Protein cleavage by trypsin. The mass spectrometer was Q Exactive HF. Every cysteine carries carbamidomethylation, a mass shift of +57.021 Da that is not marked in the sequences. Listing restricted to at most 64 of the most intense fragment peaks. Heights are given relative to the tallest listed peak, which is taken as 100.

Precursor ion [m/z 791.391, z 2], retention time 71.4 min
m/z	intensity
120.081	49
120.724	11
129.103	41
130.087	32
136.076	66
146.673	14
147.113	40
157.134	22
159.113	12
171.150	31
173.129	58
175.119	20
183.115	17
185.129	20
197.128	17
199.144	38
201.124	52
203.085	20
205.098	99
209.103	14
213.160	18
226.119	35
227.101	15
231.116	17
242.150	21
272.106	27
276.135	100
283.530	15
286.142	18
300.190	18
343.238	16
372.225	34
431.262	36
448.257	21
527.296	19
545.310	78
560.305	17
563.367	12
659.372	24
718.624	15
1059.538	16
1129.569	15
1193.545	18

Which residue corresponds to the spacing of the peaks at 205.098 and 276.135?
The gap equals 71.037 and corresponds to alanine (A), which has a residue mass of 71.037.

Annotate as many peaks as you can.
120.081: imm. F | 129.103: y1-H2O | 130.087: y1-NH3 | 147.113: y1 | 205.098: b2 | 242.150: internal-GAI | 276.135: b3 | 286.142: internal-VEG | 431.262: y4 | 560.305: y5 | 659.372: y6 | 1129.569: y11-CH4SO

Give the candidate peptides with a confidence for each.
FGAIAGCM[+15.9949]VVEGNIK - 0.99

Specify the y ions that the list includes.
y1, y4, y5 and y6.